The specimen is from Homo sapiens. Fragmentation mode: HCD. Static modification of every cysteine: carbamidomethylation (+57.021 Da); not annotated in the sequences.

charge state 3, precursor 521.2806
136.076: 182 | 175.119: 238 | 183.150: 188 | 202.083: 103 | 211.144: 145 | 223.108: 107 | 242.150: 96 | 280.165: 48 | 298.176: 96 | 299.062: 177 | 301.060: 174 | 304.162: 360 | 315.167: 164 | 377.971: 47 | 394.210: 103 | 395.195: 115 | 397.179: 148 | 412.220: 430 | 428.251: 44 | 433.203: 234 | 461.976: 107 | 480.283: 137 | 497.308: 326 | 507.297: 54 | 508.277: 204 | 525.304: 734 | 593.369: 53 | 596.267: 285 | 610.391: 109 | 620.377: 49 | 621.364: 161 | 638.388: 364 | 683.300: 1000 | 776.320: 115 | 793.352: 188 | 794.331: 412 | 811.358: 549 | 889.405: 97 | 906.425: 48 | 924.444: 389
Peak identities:
y1	175.119
y2	304.162
y3	433.203
y4	596.267
y5	683.300
y6	811.358
y7	924.444
b2	211.144
b3	298.176
b4	412.220
b5	525.304
b6	638.388
y6-H2O	793.352
y6-NH3	794.331
y6-H2O²⁺	397.179
y7-H2O	906.425
b3-H2O	280.165
b4-H2O	394.210
b4-NH3	395.195
b5-H2O	507.297
b5-NH3	508.277
b6-H2O	620.377
b6-NH3	621.364
a2	183.150
a5	497.308
a6	610.391
int SN	202.083
int LQ	242.150
int LSN	315.167
int LSNL	428.251
Y immonium	136.076
Peptide call: PLSNLLLQSYEER
How sure: 99%
Modifications: none
Monoisotopic mass: 1560.8148 Da
Share of listed intensity explained: 88%
Protein match: Coiled-coil domain-containing protein 97 (CCDC97, Q96F63)